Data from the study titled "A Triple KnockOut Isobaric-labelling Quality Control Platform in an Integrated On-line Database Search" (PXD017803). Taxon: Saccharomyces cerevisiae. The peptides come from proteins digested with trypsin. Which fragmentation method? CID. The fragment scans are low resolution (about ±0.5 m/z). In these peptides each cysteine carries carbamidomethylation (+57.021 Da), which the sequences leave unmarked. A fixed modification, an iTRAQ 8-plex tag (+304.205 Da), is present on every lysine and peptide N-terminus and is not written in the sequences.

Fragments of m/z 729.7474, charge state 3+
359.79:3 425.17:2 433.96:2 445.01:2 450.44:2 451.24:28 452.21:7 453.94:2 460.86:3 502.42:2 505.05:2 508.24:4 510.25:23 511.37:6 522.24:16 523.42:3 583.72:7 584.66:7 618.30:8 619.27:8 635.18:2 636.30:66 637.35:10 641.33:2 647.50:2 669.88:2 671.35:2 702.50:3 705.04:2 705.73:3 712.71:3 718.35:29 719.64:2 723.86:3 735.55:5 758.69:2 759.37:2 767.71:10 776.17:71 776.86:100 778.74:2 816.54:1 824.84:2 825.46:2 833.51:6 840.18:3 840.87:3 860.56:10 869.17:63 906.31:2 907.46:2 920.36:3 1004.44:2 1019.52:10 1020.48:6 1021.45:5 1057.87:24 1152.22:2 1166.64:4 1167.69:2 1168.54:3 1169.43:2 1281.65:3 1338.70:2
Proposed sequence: SILTSNVFDGNVNAK (almost certain)
Modified residues: only the fixed ones | Molecular formula: C82[13C]14H159N25[15N]2O30 | Precursor error: +2.2 ppm | Intensity explained: 66% | Backbone bonds with an ion: 9 of 14 | From protein: Clathrin heavy chain (CHC1, P22137) | Location: 126-140 | Organism: Saccharomyces cerevisiae | Precursor neutral mass: 2186.220 Da
Explained peaks:
  425.17 y5^2
  451.24 y1
  452.21 y1 isotope
  510.25 b7^2
  522.24 y2
  523.42 y2 isotope
  583.72 b8^2
  618.30 b3
  636.30 y3
  637.35 y3 isotope
  641.33 b9^2
  669.88 b10^2
  718.35 y4-17 or b11-18^2
  767.71 b12-18^2 or b12-17^2
  776.86 b12^2
  869.17 b14^2
  920.36 b6
  1019.52 b7
  1020.48 b7 isotope
  1166.64 b8
  1167.69 b8 isotope
  1168.54 y8
  1169.43 y8 isotope
  1281.65 b9
  1338.70 b10